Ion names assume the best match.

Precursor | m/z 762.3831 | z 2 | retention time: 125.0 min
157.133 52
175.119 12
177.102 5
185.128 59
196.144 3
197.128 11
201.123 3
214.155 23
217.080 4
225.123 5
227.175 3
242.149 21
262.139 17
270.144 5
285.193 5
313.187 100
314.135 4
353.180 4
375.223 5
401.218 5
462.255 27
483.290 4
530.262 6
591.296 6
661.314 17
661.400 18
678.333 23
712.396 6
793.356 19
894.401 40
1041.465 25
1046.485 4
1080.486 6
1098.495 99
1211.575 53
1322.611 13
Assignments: 262.139 (y(2) +DK); 375.223 (y(3) +L); 462.255 (y(4) +S); 591.296 (y(5) +E); 678.333 (y(6) +S); 793.356 (y(7) +D); 894.401 (y(8) +T); 1041.465 (y(9) +F); 1098.495 (y(10) +G); 1211.575 (y(11) +L); 185.128 (b(2) +AI); 313.187 (b(3) +Q); 483.290 (b(5) +LG); 1080.486 (y(10)-H2O); 1322.611 (y(12)-NH3); 157.133 (a(2)); 285.193 (a(3)); 201.123 (SL internal); 214.155 (IQ-CO internal); 217.080 (TD internal); 242.149 (IQ internal)
Leading candidate: AIQLGFTDSESLDK (confidence 0.99)
PTMs: none; Theoretical neutral mass: 1522.7515 Da; Mass error: +0.1 ppm; Matched intensity: 85%; Bond coverage: 11 of 13; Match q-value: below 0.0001; Observed mass: 1522.752 Da; Order taken from the database: A1-I2, D13-K14

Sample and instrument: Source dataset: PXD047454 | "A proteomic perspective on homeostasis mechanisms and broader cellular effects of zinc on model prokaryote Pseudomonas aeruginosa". The specimen is from Pseudomonas aeruginosa PAO1. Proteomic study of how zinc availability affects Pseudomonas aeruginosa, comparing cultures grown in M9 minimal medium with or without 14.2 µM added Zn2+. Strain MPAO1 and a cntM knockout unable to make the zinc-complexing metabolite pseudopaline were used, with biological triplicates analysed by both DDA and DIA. The sample: material: cells; medium: M9 minimal medium; time: 16 h (mid-log phase). The digest was prepared with trypsin. What were the spectra measured on? Q Exactive.